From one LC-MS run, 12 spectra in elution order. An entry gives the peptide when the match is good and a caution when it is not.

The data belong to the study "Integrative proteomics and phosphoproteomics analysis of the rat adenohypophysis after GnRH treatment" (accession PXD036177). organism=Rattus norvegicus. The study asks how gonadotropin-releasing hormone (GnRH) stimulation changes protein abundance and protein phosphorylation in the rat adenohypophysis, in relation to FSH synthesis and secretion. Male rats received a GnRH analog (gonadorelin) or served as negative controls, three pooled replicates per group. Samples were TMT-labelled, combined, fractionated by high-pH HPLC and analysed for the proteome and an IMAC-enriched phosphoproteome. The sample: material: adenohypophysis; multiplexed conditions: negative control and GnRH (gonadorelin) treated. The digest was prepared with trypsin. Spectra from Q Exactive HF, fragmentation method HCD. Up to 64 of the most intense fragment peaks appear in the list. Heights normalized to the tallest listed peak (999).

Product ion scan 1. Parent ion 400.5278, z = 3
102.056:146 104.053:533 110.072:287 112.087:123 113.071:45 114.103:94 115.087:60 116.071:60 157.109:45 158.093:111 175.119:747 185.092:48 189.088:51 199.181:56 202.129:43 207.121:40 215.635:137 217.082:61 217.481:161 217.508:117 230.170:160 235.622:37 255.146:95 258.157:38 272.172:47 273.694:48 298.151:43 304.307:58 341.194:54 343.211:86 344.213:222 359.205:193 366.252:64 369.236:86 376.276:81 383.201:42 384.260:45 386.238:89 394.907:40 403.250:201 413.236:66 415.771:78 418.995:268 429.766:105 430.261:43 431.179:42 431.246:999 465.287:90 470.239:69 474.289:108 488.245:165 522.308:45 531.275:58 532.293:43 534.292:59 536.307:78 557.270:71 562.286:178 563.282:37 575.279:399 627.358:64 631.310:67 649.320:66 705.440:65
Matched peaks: none
Likeliest peptide: unknown
Observed mass: 1198.562 Da

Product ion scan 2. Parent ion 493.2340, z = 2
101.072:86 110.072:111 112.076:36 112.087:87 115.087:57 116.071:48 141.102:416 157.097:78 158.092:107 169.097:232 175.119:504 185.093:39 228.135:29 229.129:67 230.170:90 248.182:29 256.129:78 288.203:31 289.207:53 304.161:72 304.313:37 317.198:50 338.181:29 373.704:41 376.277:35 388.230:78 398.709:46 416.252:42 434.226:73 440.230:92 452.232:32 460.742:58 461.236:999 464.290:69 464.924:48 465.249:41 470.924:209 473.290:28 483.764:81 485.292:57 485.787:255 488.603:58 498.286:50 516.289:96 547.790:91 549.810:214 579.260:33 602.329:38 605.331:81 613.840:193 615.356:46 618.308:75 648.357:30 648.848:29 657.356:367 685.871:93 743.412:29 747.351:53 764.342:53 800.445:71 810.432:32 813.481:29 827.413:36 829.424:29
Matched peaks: none
Likeliest peptide: no confident match
Observed mass: 984.453 Da

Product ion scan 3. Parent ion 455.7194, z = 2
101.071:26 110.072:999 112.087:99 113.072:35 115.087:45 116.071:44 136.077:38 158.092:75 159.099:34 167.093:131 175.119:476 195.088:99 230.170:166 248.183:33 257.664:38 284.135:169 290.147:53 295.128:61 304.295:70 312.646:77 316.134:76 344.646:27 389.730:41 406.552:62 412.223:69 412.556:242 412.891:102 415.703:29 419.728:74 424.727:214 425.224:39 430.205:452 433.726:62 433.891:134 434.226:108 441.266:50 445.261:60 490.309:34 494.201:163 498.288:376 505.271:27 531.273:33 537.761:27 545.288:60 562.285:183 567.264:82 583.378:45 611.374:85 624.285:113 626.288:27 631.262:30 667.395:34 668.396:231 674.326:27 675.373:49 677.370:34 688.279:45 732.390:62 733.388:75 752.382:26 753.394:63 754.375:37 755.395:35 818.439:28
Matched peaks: none
Likeliest peptide: unidentified
Observed mass: 909.424 Da
Part of the spectrum fits: (+229.16)-M(+15.99)GAGLGHGM(+15.99)DR/3 at m/z 454.89, with y1 at 175.119, y2 at 290.147, b2 at 434.226, y4 at 494.201, b4 at 562.285, y5 at 631.262, b5 at 675.373, y6 at 688.279, b6 at 732.390

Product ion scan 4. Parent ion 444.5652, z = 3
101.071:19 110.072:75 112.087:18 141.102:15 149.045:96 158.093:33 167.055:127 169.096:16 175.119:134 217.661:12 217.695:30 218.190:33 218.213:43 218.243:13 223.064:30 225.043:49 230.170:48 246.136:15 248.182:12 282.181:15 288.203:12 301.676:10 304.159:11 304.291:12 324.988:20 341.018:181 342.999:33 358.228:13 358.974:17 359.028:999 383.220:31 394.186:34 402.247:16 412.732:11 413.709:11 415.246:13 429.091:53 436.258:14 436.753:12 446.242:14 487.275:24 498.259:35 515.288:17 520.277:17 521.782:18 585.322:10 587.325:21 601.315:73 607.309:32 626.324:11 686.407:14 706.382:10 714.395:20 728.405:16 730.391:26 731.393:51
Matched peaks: none
Likeliest peptide: none found
Observed mass: 1330.674 Da

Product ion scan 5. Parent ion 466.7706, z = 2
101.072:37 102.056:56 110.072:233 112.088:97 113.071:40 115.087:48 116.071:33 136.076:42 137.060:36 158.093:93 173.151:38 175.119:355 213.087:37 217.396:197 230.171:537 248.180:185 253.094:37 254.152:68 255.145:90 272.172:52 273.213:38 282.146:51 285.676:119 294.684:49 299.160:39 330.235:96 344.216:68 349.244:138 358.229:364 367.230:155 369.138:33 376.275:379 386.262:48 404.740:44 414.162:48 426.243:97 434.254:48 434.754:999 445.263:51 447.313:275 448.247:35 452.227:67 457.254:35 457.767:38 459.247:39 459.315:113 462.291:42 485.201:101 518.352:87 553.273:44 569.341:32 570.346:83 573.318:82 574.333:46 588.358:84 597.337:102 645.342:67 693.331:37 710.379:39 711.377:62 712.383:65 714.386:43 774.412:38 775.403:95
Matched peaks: none
Likeliest peptide: unassigned
Observed mass: 931.527 Da

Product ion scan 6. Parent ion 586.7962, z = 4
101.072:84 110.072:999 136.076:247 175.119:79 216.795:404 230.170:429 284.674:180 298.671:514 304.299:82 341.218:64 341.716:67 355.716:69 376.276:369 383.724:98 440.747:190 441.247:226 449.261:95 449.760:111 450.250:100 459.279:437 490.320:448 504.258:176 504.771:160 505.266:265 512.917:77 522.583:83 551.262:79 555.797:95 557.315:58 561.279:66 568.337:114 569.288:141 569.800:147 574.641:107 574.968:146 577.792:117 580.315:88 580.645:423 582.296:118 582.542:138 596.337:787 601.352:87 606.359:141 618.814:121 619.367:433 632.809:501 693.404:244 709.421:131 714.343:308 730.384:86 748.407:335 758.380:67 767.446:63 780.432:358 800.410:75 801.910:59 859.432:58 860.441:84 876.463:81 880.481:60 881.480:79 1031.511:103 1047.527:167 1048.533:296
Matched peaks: y1 at 376.276, y3 at 606.359, y4 at 693.404, y5 at 780.432, b6++ at 504.258, b8++ at 632.809, b9++ at 714.343, b11+++ at 551.262, y6-H2O++ at 450.250, precursor-H2O++++ at 582.296, precursor-NH3++++ at 582.542, imm(Q) at 101.072, imm(H) at 110.072, imm(Y) at 136.076, tag ion at 230.170
Likeliest peptide: (+229.16)-RQQYSDQEYHSSTEK(+229.16)
Confidence: 0.85
Lower-ranked matches: anything else - 0.15
Chemical formula: C94[13C]8H156N26[15N]2O35
Mass error: +2.6 ppm
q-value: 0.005
Observed mass: 2343.156 Da

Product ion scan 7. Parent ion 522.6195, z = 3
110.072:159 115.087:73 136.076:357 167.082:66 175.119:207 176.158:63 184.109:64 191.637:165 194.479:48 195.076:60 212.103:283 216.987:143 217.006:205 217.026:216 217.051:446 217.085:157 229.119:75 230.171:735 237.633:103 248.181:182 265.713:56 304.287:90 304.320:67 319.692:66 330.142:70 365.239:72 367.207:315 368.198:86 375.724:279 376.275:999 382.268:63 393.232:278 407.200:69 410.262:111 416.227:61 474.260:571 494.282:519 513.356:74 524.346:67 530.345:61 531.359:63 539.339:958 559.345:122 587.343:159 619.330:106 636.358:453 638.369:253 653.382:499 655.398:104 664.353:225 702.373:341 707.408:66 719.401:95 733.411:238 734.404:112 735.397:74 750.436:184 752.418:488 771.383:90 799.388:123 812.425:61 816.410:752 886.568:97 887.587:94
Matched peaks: none
Likeliest peptide: unassigned
Observed mass: 1564.837 Da

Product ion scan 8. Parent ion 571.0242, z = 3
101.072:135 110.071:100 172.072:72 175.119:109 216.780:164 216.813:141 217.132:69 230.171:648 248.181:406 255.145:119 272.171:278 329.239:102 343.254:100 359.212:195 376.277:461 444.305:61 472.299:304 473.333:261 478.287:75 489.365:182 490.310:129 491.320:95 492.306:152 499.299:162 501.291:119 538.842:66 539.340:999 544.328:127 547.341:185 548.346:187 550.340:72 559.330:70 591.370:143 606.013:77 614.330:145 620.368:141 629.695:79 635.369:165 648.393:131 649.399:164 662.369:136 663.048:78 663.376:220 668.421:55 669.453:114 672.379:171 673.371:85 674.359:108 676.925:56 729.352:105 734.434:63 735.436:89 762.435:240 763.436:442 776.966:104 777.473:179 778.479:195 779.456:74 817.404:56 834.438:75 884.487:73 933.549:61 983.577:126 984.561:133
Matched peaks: y1 at 376.277, y2 at 473.333, y10++ at 676.925, b1 at 359.212, b4 at 674.359, b6 at 884.487, b7 at 983.577, y10-NH3++ at 668.421, tag ion at 230.171
Likeliest peptide: (+229.16)-ESEVPLVVRPK(+229.16)
Confidence: 0.60
Lower-ranked matches: anything else - 0.40
Observed mass: 1710.051 Da

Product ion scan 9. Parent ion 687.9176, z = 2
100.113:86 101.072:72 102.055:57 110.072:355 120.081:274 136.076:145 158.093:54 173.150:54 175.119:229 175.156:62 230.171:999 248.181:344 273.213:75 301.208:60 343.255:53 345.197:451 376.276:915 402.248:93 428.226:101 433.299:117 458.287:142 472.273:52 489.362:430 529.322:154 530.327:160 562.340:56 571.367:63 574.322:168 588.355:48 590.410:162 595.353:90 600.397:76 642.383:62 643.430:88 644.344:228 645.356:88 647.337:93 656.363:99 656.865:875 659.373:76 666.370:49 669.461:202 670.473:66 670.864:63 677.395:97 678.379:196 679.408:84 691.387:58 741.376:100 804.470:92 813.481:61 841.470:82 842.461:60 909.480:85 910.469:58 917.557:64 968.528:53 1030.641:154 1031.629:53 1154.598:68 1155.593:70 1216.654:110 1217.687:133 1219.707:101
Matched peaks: none
Likeliest peptide: unknown
Observed mass: 1373.821 Da

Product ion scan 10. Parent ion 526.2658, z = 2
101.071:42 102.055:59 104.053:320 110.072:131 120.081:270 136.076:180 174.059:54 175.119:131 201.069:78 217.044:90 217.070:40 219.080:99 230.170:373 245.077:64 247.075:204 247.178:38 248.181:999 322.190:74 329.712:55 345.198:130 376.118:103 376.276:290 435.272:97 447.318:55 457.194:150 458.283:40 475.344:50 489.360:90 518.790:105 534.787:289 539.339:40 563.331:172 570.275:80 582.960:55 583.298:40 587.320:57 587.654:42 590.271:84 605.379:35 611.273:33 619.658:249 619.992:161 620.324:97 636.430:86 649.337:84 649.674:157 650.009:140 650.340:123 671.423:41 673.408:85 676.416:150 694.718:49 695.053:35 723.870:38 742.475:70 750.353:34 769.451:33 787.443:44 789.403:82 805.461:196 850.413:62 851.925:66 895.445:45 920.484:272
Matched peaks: none
Likeliest peptide: no peptide assigned
Observed mass: 1050.517 Da

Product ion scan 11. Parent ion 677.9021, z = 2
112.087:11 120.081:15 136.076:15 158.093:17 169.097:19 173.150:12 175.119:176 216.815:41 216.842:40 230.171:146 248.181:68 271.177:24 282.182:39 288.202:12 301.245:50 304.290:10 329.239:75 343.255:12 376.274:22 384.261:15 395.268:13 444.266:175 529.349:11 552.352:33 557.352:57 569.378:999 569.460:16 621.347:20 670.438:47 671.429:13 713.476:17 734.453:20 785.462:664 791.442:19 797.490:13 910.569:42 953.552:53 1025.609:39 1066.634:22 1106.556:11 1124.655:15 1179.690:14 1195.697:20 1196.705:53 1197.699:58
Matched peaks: y1 at 175.119, y6 at 734.453, b1 at 343.255, b3 at 621.347, y1-NH3 at 158.093, imm(R-NH3) at 112.087, imm(Y) at 136.076, tag ion at 230.171
Likeliest peptide: (+229.16)-LYDLGLLYR
Confidence: 0.60
Lower-ranked matches: (+229.16)-LYDLGLYLR - 0.05; anything else - 0.35
The order of two neighbouring residues is in doubt.
Observed mass: 1353.790 Da
Probable co-eluting peptide: (+229.16)-VDILDPALLR/2 at m/z 677.42, with y2 at 288.202, b2 at 444.266, b3 at 557.352, y5 at 569.378, b4 at 670.438, b5 at 785.462, y7 at 797.490, y8 at 910.569, b7 at 953.552, b8 at 1066.634

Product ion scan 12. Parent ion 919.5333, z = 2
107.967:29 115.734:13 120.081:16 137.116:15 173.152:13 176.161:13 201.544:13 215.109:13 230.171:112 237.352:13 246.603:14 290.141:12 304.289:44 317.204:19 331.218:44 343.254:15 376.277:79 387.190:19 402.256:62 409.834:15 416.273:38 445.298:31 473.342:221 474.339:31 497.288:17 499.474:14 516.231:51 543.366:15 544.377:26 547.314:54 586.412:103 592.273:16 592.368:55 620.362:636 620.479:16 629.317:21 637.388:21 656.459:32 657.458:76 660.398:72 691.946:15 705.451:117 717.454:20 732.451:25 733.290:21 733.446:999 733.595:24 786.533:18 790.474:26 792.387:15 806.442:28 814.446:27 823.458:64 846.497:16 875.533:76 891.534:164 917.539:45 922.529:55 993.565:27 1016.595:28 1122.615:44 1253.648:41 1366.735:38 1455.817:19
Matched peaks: none
Likeliest peptide: unassigned
Observed mass: 1837.052 Da